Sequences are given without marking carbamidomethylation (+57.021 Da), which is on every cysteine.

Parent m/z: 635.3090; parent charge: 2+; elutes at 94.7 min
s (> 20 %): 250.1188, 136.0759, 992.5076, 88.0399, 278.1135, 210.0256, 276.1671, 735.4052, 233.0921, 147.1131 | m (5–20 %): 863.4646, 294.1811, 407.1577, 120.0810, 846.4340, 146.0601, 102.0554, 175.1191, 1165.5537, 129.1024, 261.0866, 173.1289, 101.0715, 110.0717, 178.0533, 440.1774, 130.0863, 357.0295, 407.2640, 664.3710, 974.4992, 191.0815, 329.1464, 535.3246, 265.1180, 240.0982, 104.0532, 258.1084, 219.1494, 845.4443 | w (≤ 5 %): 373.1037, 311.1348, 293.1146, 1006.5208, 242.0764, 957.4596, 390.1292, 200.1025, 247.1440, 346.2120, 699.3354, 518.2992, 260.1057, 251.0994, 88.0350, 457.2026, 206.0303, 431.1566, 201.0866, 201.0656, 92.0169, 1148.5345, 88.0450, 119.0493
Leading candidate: NYEQAEQLFK (confidence 0.99)
Elemental formula: C57H84N14O19 | Share of listed intensity explained: 64% | Bonds covered: 8 of 9 | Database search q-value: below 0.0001 | Protein: Mitochondrial RNA binding complex 1 subunit (LtaPh_2119400, A0A640KLW5) | Location: 159-168 | Observed mass: 1268.603 Da | Stretches of unproven order: N1-Y2
Ions assigned: {"Imm-Q": 101.0715, "Imm-E": 102.0554, "Imm-F": 120.0810, "y1-H2O+": 129.1024, "y1-NH3+": 130.0863, "Imm-Y": 136.0759, "y1+": 147.1131, "int QA": 200.1025, "int AE": 201.0866, "int EQ-H2O": 240.0982, "a2+": 250.1188, "int EQ": 258.1084, "b2-H2O+": 260.1057, "b2-NH3+": 261.0866, "int YE-CO": 265.1180, "b2+": 278.1135, "int YE": 293.1146, "y2+": 294.1811, "int EQA-H2O": 311.1348, "int EQA": 329.1464, "b3-NH3+": 390.1292, "b3+": 407.1577, "y3+": 407.2640, "int QAEQ": 457.2026, "y4-NH3+": 518.2992, "y4+": 535.3246, "y5+": 664.3710, "y6+": 735.4052, "y7-NH3+": 846.4340, "y7+": 863.4646, "y8-H2O+": 974.4992, "y8+": 992.5076}

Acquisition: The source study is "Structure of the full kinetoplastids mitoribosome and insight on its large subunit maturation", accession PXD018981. The study covers Leishmania tarentolae and Trypanosoma cruzi cruzi. The proteins underwent trypsin digestion. Mass spectrometer used: Q Exactive.